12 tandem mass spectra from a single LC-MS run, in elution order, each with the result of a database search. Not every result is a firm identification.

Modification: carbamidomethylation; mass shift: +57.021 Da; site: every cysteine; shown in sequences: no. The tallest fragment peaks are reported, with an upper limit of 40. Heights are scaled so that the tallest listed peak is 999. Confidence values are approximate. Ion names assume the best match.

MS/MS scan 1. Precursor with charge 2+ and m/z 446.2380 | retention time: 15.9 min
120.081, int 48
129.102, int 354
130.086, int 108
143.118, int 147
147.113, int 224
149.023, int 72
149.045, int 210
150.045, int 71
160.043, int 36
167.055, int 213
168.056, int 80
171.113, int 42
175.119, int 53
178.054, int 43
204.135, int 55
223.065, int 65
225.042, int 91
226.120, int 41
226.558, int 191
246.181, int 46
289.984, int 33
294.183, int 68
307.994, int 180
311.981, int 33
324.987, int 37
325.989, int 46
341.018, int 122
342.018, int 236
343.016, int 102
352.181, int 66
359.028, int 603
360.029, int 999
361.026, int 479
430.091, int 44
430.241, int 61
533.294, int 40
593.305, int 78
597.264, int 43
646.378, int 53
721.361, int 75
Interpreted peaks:
143.12: a2
171.11: b2
175.12: y1
352.18: y6-H2O 2+
430.24: y4
593.31: y5
721.36: y6
Proposed sequence: AVQYASPR (confidence 90%)
PTMs: none; Intensity explained: 9%

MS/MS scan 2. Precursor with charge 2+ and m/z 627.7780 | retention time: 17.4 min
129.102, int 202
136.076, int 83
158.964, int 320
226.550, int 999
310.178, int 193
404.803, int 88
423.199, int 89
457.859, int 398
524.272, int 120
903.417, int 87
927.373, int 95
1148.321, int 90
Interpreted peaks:
129.10: y1-H2O
136.08: imm. Y
310.18: y2
524.27: y4
927.37: b8-H2O
Proposed sequence: QSQEEEVDYK (confidence 60%); alternatively another sequence or form (confidence 40%)

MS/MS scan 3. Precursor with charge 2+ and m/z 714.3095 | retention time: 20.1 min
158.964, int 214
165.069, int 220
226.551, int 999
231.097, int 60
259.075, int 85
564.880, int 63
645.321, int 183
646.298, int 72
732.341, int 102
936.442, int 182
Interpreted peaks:
259.08: b2-NH3
645.32: y6
732.34: y7
936.44: y9
Proposed sequence: M[Oxidation]QTDGFSPSEGQK (confidence 90%)
PTMs: oxidation on M1; Intensity explained: 25%

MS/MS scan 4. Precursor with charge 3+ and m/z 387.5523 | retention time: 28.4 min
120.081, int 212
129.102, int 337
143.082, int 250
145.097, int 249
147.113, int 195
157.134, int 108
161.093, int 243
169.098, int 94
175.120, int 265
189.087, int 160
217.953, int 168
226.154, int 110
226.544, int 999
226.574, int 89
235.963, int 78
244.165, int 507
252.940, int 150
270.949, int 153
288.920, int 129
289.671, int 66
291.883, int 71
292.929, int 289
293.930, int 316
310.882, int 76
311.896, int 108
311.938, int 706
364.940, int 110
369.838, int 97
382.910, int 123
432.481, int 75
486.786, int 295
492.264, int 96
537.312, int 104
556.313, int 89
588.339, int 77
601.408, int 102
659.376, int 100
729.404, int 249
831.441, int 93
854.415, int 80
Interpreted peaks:
120.08: imm. F
129.10: y1-H2O
147.11: y1
161.09: a2
189.09: b2
226.15: y2-H2O
244.17: y2
486.79: y8 2+
492.26: b4
537.31: y9 2+
556.31: y5
Proposed sequence: STFRLPTNPK (confidence 99%)
PTMs: none; Intensity explained: 30%

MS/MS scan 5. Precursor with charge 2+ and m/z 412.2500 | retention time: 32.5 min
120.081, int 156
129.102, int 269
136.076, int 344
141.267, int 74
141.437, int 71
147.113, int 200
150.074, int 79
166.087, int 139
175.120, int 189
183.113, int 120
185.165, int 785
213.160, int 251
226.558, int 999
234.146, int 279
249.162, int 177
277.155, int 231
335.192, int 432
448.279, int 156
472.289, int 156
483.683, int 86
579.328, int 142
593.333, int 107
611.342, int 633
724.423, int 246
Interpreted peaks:
129.10: y1-H2O
136.08: imm. Y
147.11: y1
185.17: a2
213.16: b2
234.15: y2
249.16: int(LY-CO)
277.16: int(LY)
335.19: y3
448.28: y4
593.33: y5-H2O
611.34: y5
724.42: y6
Proposed sequence: VLYLTSK (confidence 99%)
PTMs: none; Intensity explained: 65%

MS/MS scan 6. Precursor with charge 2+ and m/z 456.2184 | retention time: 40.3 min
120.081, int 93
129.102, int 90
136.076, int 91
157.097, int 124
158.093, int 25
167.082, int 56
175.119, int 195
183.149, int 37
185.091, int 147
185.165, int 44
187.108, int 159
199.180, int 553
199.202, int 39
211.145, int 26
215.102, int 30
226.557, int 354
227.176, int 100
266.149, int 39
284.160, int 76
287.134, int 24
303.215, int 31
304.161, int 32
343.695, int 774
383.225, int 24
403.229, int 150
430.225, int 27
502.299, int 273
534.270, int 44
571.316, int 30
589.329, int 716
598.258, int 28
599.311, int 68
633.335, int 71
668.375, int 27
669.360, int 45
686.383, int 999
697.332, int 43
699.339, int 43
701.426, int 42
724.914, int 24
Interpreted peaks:
120.08: imm. F
158.09: y1-NH3
175.12: y1
187.11: a2
215.10: b2
534.27: y4-CH4SO
598.26: y4
633.34: y5-CH4SO
697.33: y5
Proposed sequence: DVVEM[Oxidation]FR (confidence 90%)
PTMs: oxidation on M5; Intensity explained: 12%
Likely co-fragmented peptide: LLPSVVER/2 at m/z 456.78, with b2 227.18, y2 304.16, y3 403.23, y4 502.30, y5 589.33, y6 686.38

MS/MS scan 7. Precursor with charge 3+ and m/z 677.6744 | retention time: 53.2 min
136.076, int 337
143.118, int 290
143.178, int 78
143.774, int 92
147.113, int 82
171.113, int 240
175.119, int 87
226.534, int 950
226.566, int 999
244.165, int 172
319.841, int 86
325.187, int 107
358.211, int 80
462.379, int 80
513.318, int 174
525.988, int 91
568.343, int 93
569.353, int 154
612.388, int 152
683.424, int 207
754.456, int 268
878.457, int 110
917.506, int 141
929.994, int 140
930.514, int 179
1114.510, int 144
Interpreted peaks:
136.08: imm. Y
175.12: y1
513.32: y4
612.39: y5
683.42: y6
754.46: y7
878.46: y16 2+
917.51: y8
1114.51: b11
Proposed sequence: SGMNVGRDEPAYAAVQLPR (confidence 90%)
PTMs: none; Intensity explained: 29%

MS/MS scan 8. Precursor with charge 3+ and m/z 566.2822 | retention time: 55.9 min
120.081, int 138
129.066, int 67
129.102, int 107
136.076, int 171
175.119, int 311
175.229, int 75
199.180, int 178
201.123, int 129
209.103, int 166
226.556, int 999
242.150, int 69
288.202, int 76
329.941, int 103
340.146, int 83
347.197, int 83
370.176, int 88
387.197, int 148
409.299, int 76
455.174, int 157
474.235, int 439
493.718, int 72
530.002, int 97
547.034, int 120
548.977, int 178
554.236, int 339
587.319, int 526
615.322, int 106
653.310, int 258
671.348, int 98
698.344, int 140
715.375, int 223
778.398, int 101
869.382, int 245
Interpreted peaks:
175.12: y1
201.12: int(VT)
209.10: b2
242.15: int(LQ)
340.15: b3
370.18: y3-NH3
387.20: y3
455.17: b4
474.24: y4
554.24: b5
587.32: y5
653.31: b6
698.34: y6-NH3
715.38: y6
869.38: b8
Proposed sequence: AHMDVVTDLQLSPDR (confidence 99%)
PTMs: none; Intensity explained: 54%

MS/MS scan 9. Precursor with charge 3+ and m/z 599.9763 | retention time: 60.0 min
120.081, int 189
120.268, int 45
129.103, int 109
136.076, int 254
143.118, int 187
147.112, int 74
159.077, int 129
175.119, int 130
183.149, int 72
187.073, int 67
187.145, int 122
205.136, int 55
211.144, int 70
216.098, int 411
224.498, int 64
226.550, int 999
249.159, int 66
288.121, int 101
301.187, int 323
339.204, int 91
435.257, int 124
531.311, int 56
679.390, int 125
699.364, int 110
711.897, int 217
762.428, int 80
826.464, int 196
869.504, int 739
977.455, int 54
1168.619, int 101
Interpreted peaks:
120.08: imm. F
159.08: a2
175.12: y1
187.07: b2
288.12: b3
679.39: y5
699.36: y11 2+
826.46: y6
1168.62: y9
Proposed sequence: ADTLTQNDLFTFKQR (confidence 99%)
PTMs: none; Intensity explained: 21%

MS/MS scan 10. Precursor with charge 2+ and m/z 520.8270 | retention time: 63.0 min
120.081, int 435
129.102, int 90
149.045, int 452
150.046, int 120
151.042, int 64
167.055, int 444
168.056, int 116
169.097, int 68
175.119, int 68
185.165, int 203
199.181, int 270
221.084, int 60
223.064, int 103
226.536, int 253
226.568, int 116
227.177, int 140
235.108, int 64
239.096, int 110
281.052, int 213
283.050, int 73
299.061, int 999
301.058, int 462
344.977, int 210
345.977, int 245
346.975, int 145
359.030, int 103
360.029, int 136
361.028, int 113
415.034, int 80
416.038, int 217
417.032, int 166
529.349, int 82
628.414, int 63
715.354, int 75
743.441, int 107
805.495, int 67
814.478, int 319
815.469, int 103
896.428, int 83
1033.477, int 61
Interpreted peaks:
175.12: y1
199.18: a2
227.18: b2
529.35: y5
628.41: y6
743.44: y7
814.48: y8
Proposed sequence: LLADVIVAAR (confidence 90%)
PTMs: none; Intensity explained: 14%

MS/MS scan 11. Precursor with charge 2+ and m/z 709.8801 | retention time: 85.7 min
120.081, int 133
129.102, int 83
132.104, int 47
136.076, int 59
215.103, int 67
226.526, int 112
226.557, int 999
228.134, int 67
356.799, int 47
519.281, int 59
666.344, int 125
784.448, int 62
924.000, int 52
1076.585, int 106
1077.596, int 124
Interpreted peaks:
120.08: imm. F
129.10: y1-H2O
228.13: b3
519.28: y5
666.34: y6
1076.59: y10
1077.60: y10 isotope
Proposed sequence: AGVDPSLIFGLDSK (confidence 90%)
PTMs: none; Intensity explained: 33%

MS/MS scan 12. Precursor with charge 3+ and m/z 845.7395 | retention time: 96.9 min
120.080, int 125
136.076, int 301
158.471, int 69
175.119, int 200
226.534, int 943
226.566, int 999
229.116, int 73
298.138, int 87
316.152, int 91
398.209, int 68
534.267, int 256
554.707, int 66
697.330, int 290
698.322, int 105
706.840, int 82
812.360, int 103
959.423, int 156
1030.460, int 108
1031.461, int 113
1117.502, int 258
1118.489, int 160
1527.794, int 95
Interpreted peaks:
120.08: imm. F
136.08: imm. Y
175.12: y1
229.12: b2
298.14: b3-H2O
316.15: b3
534.27: y4
697.33: y5
812.36: y6
959.42: y7
1030.46: y8
1031.46: y8 isotope
1117.50: y9
Proposed sequence: IDSVVASAGIVENYSAFDYPFDR (confidence 90%)
PTMs: none; Intensity explained: 46%

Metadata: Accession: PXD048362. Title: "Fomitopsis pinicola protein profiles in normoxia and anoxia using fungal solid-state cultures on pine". The sample derives from Fomitopsis pinicola. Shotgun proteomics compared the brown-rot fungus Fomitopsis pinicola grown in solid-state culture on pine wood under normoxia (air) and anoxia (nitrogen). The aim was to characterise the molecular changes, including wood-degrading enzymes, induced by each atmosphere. Enzymatic digestion was performed using trypsin. The instrument used was Orbitrap Exploris 480.